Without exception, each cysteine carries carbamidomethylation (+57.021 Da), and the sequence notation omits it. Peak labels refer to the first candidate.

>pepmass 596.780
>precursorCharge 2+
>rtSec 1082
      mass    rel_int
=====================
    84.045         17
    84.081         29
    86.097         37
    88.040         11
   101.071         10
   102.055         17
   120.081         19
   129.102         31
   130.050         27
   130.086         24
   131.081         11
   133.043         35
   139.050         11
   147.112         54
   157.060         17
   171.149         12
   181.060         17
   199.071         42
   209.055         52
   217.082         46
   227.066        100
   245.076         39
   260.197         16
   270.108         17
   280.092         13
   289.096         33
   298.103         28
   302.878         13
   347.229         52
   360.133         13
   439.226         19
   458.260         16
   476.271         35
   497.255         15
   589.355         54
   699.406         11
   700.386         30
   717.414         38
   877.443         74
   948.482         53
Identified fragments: 84.045 is Imm-E-H2O; 84.081 is Imm-K-NH3; 86.097 is Imm-L/I; 88.040 is Imm-D; 101.071 is Imm-Q; 102.055 is Imm-E; 129.102 is y1-H2O; 130.050 is a1; 130.086 is y1-NH3; 133.043 is Imm-C(cam); 147.112 is y1; 217.082 is a2; 227.066 is b2-H2O; 245.076 is b2; 260.197 is y2; 289.096 is internal CQ; 298.103 is b3-H2O; 347.229 is y3; 360.133 is internal ACQ; 439.226 is y7++; 458.260 is y4-H2O; 476.271 is y4; 589.355 is y5; 699.406 is y6-H2O; 700.386 is y6-NH3; 717.414 is y6; 877.443 is y7; 948.482 is y8
Suggested sequence: [+42.0106]-DSACQLESLK
How sure: good, 85%
Alternatives: another sequence or form [speculative, 15%]
PTMs: acetylation on the N-terminus | Chemical formula: C48H81N13O20S | Theoretical neutral mass: 1191.5442 Da | Bonds covered: 8 of 9 | Protein: Ribonuclease inhibitor (Rnh1, Q91VI7) | Protein's organism: Mus musculus | Stretches of unproven order: D1-S2

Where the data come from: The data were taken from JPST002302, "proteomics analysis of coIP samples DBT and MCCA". The sample was prepared from Mus musculus. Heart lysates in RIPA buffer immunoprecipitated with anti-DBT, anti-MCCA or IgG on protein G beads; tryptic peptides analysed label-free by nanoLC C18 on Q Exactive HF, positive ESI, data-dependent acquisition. Conditions of this sample: genotype: wild type; treatment: IgG control pull-down. The enzyme used for digestion was trypsin. Note that fragmentation was by HCD.